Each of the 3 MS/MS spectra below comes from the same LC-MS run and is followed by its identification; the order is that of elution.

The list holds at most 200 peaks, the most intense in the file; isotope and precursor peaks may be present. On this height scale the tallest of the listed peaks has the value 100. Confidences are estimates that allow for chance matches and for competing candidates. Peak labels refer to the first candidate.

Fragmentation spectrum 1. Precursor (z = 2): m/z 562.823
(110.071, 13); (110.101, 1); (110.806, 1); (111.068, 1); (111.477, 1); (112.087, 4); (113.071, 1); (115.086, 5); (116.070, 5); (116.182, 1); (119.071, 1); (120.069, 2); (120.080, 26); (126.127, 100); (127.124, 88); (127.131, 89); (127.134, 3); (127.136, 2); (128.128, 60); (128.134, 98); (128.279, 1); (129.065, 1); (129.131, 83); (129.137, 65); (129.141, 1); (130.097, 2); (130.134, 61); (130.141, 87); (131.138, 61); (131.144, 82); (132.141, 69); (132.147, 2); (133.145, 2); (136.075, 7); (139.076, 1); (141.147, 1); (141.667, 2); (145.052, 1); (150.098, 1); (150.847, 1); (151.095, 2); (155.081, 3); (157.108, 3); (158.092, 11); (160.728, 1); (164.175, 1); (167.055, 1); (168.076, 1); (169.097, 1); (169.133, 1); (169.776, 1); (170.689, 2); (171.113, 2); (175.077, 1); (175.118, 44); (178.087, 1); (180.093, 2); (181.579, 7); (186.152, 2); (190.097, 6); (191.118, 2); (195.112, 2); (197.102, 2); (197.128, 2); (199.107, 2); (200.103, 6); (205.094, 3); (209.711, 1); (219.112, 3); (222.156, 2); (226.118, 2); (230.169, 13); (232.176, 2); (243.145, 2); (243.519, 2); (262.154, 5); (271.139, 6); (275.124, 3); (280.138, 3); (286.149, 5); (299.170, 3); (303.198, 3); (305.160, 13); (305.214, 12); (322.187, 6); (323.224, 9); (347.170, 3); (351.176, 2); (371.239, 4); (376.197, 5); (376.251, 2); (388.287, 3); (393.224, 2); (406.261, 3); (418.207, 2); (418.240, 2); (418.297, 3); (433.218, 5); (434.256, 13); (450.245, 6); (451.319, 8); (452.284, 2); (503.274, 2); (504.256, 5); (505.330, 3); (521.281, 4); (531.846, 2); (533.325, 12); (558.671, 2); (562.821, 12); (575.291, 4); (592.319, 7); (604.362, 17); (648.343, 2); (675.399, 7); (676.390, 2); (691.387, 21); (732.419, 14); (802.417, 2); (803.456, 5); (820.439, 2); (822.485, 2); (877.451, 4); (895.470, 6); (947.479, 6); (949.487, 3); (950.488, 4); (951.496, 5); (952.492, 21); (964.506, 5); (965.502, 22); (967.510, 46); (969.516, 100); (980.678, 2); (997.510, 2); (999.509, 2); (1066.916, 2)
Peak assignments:
175.118 → y1
322.187 → y2
393.224 → y3
450.245 → y4
521.281 → y5
592.319 → y6
691.387 → y7
434.256 → b1
533.325 → b2
604.362 → b3
675.399 → b4
732.419 → b5
803.456 → b6
157.108 → y1-H2O
158.092 → y1-NH3
305.160 → y2-NH3
376.197 → y3-NH3
433.218 → y4-NH3
504.256 → y5-NH3
575.291 → y6-NH3
406.261 → a1
505.330 → a2
562.821 → precursor 2+
200.103 → int(AAG)
271.139 → int(AAGA)
299.170 → int(VAAG)
347.170 → int(AGAF)
112.087 → imm. R-NH3
120.080 → imm. F
305.214 → cleaved tag
126.127 → reporter
127.124 → reporter
127.131 → reporter
127.134 → reporter
127.136 → reporter
128.128 → reporter
128.134 → reporter
129.131 → reporter
129.137 → reporter
129.141 → reporter
130.134 → reporter
130.141 → reporter
131.138 → reporter
131.144 → reporter
132.141 → reporter
132.147 → reporter
133.145 → reporter
Peptide call: [TMTpro]-EVAAGAFR (confidence 99%)
Modified residues: a TMTpro tag on the N-terminus; Intensity explained: 74%; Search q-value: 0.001; Protein's organism: Mus musculus; Measured neutral mass: 1123.631 Da

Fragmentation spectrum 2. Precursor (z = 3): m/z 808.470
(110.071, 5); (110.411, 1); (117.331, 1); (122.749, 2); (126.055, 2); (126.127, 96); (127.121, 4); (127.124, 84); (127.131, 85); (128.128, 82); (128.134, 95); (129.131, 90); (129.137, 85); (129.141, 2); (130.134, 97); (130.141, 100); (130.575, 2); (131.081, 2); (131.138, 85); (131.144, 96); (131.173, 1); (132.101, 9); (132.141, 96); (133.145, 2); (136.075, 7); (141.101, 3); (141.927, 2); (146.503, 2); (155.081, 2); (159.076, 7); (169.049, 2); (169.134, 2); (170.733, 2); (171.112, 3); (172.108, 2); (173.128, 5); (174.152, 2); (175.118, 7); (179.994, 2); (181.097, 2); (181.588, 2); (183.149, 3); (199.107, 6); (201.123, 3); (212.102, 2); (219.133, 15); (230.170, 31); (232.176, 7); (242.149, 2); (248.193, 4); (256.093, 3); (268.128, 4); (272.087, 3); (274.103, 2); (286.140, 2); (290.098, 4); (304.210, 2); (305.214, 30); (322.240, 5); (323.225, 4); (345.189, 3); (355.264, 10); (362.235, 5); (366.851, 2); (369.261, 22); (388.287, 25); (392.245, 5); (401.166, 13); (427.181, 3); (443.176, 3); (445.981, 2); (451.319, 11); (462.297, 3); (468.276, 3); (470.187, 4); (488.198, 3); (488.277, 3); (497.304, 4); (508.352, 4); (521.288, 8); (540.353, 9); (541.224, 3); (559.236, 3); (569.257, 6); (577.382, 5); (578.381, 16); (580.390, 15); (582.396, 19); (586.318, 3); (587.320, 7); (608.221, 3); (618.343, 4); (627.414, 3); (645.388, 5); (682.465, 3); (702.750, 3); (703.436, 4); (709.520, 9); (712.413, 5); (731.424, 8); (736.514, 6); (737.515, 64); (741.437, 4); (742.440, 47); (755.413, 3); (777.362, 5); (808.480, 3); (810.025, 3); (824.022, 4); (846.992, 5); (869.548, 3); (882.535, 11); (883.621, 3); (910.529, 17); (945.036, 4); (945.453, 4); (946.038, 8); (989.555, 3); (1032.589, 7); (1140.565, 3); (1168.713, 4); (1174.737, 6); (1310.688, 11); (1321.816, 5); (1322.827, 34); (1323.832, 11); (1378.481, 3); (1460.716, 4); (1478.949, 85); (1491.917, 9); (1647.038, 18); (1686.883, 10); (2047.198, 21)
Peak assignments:
219.133 → y2
777.362 → y8
945.453 → y10
1686.883 → y14
737.515 → b1
369.261 → b1 2+
682.465 → b4 2+
1478.949 → b5
1647.038 → b7
824.022 → b7 2+
2047.198 → b11
201.123 → y2-H2O
709.520 → a1
256.093 → int(DSA-H2O)
268.128 → int(PTS-H2O)
272.087 → int(SDS-H2O)
274.103 → int(DSA)
286.140 → int(PTS)
290.098 → int(SDS)
401.166 → int(PTSD)
488.198 → int(PTSDS)
559.236 → int(PTSDSA)
569.257 → int(PAPTSD)
627.414 → int(PPK[TMTpro])
645.388 → int(PK[TMTpro]D)
742.440 → int(PPK[TMTpro]D)
910.529 → int(PPK[TMTpro]DPA)
305.214 → cleaved tag
126.127 → reporter
127.121 → reporter
127.124 → reporter
127.131 → reporter
128.128 → reporter
128.134 → reporter
129.131 → reporter
129.137 → reporter
129.141 → reporter
130.134 → reporter
130.141 → reporter
131.138 → reporter
131.144 → reporter
132.141 → reporter
133.145 → reporter
Peptide call: [TMTpro]-K[TMTpro]PPK[TMTpro]DPAPTSDSASL (confidence 90%)
Modified residues: a TMTpro tag on the N-terminus, a TMTpro tag on K1 and a TMTpro tag on K4; Intensity explained: 75%; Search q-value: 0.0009; Protein's organism: Mus musculus; Measured neutral mass: 2422.388 Da

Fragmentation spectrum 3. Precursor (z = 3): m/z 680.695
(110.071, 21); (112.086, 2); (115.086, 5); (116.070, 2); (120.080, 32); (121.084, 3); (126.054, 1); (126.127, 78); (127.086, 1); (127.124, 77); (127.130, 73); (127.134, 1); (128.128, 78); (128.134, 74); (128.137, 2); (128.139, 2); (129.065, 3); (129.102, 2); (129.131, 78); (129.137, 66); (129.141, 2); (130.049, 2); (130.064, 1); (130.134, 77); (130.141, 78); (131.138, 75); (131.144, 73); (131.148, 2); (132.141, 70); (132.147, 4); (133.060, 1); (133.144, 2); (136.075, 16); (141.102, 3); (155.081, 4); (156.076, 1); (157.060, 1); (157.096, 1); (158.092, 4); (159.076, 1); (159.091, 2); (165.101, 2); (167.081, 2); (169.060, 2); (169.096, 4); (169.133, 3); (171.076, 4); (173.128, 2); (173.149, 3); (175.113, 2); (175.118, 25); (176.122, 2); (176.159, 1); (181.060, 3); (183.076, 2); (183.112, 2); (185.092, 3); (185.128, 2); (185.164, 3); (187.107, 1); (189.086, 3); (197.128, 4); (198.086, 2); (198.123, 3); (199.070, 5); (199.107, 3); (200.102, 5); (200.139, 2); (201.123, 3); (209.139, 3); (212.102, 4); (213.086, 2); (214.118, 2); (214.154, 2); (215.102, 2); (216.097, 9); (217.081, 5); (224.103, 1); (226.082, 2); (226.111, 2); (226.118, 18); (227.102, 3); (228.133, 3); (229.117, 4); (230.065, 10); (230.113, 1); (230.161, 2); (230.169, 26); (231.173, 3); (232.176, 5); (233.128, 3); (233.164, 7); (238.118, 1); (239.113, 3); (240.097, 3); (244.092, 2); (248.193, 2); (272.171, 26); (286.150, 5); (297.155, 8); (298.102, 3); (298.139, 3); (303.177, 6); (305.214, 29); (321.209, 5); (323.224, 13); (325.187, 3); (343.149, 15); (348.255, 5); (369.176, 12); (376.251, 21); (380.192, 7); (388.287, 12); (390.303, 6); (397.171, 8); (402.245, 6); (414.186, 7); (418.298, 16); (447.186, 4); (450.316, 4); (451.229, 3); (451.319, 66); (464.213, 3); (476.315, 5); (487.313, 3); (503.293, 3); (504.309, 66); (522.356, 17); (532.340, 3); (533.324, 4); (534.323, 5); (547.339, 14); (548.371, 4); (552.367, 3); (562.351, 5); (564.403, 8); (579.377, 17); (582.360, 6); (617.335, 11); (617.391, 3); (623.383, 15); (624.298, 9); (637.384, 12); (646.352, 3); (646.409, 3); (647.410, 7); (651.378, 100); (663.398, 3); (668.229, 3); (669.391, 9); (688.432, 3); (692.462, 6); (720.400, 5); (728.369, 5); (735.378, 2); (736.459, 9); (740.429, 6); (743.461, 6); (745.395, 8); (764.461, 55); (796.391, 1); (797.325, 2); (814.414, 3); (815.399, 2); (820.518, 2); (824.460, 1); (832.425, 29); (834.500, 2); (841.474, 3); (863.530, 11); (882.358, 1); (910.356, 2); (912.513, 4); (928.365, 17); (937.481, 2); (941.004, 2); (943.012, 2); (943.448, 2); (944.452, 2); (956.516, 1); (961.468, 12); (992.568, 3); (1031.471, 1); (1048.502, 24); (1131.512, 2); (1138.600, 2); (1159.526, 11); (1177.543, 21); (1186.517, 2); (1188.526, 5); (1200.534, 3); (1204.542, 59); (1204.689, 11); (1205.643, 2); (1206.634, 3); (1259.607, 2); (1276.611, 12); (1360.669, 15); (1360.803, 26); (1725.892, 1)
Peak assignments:
175.118 → y1
303.177 → y2
402.245 → y3
503.293 → y4
617.335 → y5
745.395 → y6
832.425 → y7
961.468 → y8
1048.502 → y9
1177.543 → y10
1276.611 → y11
376.251 → b1
504.309 → b2
651.378 → b3
764.461 → b4
863.530 → b5
992.568 → b6
158.092 → y1-NH3
286.150 → y2-NH3
728.369 → y6-NH3
814.414 → y7-H2O
815.399 → y7-NH3
1031.471 → y9-NH3
1159.526 → y10-H2O
348.255 → a1
476.315 → a2
623.383 → a3
173.128 → int(TV-CO)
183.112 → int(TV-H2O)
189.086 → int(ES-CO)
198.086 → int(SQ-H2O)
199.070 → int(ES-H2O)
200.139 → int(VQ-CO)
201.123 → int(TV)
216.097 → int(SQ)
217.081 → int(ES)
228.133 → int(VQ)
229.117 → int(VE)
112.086 → imm. R-NH3
120.080 → imm. F
305.214 → cleaved tag
126.127 → reporter
127.124 → reporter
127.130 → reporter
127.134 → reporter
128.128 → reporter
128.134 → reporter
128.137 → reporter
128.139 → reporter
129.131 → reporter
129.137 → reporter
129.141 → reporter
130.134 → reporter
130.141 → reporter
131.138 → reporter
131.144 → reporter
131.148 → reporter
132.141 → reporter
132.147 → reporter
133.144 → reporter
121.084 → imm. F isotope
176.122 → y1 isotope
Peptide call: [TMTpro]-AQFLVESESQNTVQR (confidence 99%)
Modified residues: a TMTpro tag on the N-terminus; Intensity explained: 65%; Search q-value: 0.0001; Protein's organism: Mus musculus; Measured neutral mass: 2039.063 Da

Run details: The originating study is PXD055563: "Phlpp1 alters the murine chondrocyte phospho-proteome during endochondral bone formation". Species: Mus musculus. Sample details: material: chondrocytes; extract: total protein (unenriched); fraction: 12. Proteolysis: trypsin. Data acquired on Orbitrap Fusion Lumos.